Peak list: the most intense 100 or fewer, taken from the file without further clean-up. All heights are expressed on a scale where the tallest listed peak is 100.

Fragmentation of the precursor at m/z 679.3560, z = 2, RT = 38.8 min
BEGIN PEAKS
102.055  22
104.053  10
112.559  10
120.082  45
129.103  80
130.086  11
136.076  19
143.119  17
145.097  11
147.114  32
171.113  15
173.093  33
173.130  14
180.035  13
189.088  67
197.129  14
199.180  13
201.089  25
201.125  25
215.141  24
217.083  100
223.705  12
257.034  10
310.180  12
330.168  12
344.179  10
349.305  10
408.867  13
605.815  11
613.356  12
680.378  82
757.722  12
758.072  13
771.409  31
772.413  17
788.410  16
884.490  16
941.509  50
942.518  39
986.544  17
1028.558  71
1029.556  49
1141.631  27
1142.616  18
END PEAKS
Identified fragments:
ion	m/z
b2	217.083
y1-H2O	129.103
y9	1028.558
a2	189.088
y8	941.509
y9 isotope	1029.556
immonium F	120.082
y8 isotope	942.518
y1	147.114
y6	771.409
y10	1141.631
internal-LS	201.125
immonium E	102.055
immonium Y	136.076
internal-GL-CO	143.119
y6 isotope	772.413
y7	884.490
internal-GL	171.113
internal-LS-CO	173.130
y2	310.180
b3	330.168
y1-NH3	130.086
Match: SELSGLSNLFYK [secure]
Mods: none | Molecular formula: C62H96N14O20 | Mass error: +3.6 ppm | Share of listed intensity explained: 67% | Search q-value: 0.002 | Termini: one end was not made by the enzyme

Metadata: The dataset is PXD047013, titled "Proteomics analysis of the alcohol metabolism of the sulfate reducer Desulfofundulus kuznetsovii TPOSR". This one is from Desulfofundulus sp. TPOSR. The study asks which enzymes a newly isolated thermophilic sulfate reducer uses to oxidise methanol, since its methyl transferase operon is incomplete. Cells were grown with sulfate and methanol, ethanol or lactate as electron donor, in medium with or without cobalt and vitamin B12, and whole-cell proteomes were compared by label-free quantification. Experimental condition: strain: TPOSR (DSM 110707); genome: GCF_011393055.1; material: cells; treatment: lactate (20 mM) as electron donor; time: mid-exponential phase. Protein cleavage by trypsin. Spectra were acquired by HCD fragmentation; the instrument was Orbitrap Exploris 480.